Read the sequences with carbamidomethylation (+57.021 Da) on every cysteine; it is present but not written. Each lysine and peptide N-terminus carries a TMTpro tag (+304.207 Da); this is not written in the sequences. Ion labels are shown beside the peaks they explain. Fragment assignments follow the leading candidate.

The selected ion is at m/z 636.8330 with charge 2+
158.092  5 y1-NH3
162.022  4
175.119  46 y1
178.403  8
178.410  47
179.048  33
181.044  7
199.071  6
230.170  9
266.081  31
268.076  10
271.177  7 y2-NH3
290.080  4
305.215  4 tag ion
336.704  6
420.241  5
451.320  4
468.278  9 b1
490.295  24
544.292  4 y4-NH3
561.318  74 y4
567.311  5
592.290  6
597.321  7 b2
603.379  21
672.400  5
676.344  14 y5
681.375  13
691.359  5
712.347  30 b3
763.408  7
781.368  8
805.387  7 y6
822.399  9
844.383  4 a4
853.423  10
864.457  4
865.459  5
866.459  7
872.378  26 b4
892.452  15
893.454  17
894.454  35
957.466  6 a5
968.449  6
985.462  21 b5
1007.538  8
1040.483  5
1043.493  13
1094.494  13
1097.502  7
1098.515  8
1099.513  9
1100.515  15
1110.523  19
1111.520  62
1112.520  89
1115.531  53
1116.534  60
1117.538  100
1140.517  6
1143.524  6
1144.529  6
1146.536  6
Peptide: YEDCLIR (99%)
Formula: C49[13C]7H90N12[15N]2O17S | Theoretical neutral mass: 1271.6505 Da | Precursor mass error: +0.8 ppm | Explained intensity: 23% | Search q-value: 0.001 | Taxon: Homo sapiens

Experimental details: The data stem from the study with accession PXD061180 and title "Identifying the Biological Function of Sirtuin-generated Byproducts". The sample comes from Homo sapiens. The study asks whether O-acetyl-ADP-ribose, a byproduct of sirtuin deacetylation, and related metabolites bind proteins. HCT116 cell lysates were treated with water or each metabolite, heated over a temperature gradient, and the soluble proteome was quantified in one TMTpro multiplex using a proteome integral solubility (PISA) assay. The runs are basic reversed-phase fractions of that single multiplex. Sample details: strain: HCT116; material: cell lysate; extract: soluble fraction after 48-58 °C heat gradient; multiplexed treatments: water control, O-acetyl-ADP-ribose, ADP-ribose, nicotinamide, NAD, AMP (1 mM each). Protease for the digest: trypsin. Note that the data were acquired on Orbitrap Fusion Lumos with HCD fragmentation.